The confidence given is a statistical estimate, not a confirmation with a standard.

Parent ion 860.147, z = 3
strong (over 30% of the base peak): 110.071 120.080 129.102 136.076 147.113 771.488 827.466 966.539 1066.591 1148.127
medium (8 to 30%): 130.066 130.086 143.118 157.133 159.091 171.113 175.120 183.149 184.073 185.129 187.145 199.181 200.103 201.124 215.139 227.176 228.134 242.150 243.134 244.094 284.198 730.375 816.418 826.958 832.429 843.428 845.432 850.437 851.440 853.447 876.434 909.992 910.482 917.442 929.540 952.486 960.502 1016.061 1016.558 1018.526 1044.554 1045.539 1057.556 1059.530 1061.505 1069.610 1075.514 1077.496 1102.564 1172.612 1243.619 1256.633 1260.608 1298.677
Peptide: LGIYTVLFERLTGADGTPPGFLLK - very high, 99%
Monoisotopic mass: 2577.4207 Da | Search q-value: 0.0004 | Precursor neutral mass: 2577.419 Da | Stretches of unproven order: L1-G2, F8-D15, G16-T17, P18-F21
Assigned peaks: 147.11 y1, 187.15 y3++, 771.49 y7, 929.54 y9, 909.99 y17++, 966.54 y18++, 1016.06 y19++, 1066.59 y20++, 1148.13 y21++, 171.11 b2, 284.20 b3, 129.10 y1-H2O, 130.09 y1-NH3, 1256.63 y13-NH3, 827.47 y16-H2O++, 845.43 b16-NH3++, 143.12 a2, 199.18 int(LL-CO), 201.12 int(TV), 215.14 int(LT), 227.18 int(LL), 244.09 int(GAD), 120.08 F immonium, 136.08 Y immonium, 1016.56 y19++ isotope

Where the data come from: Organisms in this study: Homo sapiens and Mus musculus. Experimental condition: strain: C57BL/6; material: cerebellum; genotype: Sacs knockout; extract: whole tissue lysate (8 M urea); method: Orbitrap Exploris 480. Digestion: trypsin. Fragment ions were generated by HCD.